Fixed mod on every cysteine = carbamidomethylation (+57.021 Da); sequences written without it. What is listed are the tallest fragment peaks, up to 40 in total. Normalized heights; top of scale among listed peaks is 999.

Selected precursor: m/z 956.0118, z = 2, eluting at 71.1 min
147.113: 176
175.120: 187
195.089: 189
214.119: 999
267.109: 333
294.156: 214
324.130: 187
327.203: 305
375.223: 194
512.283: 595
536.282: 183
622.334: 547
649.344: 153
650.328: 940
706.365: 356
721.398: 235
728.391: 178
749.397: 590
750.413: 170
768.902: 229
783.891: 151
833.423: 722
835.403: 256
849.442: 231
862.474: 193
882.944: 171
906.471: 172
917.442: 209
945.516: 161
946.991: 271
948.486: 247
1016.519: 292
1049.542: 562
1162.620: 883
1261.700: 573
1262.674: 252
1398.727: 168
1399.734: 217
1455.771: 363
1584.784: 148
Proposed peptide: VNLEGHVLTIEGHHEVK
Match probability: 99%
Molecular formula: C84H135N25O26
Calculated monoisotopic mass: 1910.0010 Da
Matched intensity: 92%
Backbone bonds with an ion: 16 of 16
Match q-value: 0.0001
Species: Caenorhabditis elegans
Measured neutral mass: 1910.009 Da
Order taken from the database: none
Peak labels:
y(1): 147.113
int. GH: 195.089
b(2): 214.119
int. HE: 267.109
int. GHV: 294.156
int. EGH: 324.130
b(3): 327.203
y(3): 375.223
y(4): 512.283
y(11)-H2O++: 622.334
y(5): 649.344
b(6): 650.328
y(6): 706.365
a(7): 721.398
y(13)++: 728.391
b(7): 749.397
b(14)++: 768.902
y(14)-H2O++: 783.891
b(15)++: 833.423
y(7): 835.403
y(15)++: 849.442
b(8): 862.474
b(16)++: 882.944
y(16)++: 906.471
b(9)-H2O: 945.516
precursor-H2O++: 946.991
y(8): 948.486
y(9): 1049.542
y(10): 1162.620
y(11): 1261.700
b(12): 1262.674
y(12): 1398.727
b(13): 1399.734
y(13): 1455.771
y(14): 1584.784

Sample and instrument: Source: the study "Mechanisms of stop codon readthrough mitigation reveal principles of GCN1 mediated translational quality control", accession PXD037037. Species in the dataset: Caenorhabditis elegans and Homo sapiens. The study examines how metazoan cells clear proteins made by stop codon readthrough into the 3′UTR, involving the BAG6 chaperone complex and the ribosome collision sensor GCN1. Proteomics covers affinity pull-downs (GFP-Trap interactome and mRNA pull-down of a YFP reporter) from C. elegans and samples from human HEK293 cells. Protein digestion was performed with trypsin. Spectra from Q Exactive HF, fragmentation method HCD.